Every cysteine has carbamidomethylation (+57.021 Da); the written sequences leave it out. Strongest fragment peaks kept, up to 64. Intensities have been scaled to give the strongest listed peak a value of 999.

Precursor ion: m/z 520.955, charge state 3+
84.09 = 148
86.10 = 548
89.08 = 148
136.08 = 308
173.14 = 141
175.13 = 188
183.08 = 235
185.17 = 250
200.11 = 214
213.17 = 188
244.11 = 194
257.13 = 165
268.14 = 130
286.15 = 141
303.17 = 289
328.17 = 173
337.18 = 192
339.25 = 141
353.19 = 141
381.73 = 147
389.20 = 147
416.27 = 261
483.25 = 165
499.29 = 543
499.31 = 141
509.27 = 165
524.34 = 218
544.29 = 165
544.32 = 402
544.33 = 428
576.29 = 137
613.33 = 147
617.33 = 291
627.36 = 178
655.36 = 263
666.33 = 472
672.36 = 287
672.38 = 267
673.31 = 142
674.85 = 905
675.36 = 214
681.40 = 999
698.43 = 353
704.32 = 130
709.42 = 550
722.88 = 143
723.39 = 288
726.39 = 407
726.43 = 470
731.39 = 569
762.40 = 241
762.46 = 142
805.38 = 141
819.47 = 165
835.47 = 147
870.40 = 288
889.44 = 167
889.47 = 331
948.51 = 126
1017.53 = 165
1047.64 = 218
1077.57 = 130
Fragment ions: 286.15 (y2-NH3), 303.17 (y2), 416.27 (y3), 509.27 (b8++), 544.32 (y4), 613.33 (b5), 617.33 (y9++), 655.36 (y5-NH3), 666.33 (y10-NH3++), 672.38 (y5), 674.85 (y10++), 722.88 (y11-NH3++), 726.43 (b6), 731.39 (y11++), 889.47 (b7), 948.51 (y7), 1017.53 (b8), 1077.57 (y8)
Ranked matches:
- VIDRELYQQLQR: confident, 99%
Elemental formula: C68H113N21O21
Theoretical neutral mass: 1559.8420 Da
Intensity explained: 34%
Source protein: Plectin (PLEC, Q15149)
Precursor neutral mass: 1559.843 Da
Residues whose order the peaks leave open: Q11-R12

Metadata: Derived from Homo sapiens. Deep one-shot shotgun proteome profiling of a human induced pluripotent stem cell line using a two-meter monolithic silica C18 capillary column without prefractionation. Measurements were done in triplicate to build a customized protein database; there are no experimental groups. The peptides come from proteins digested with trypsin. Recorded on TripleTOF 5600.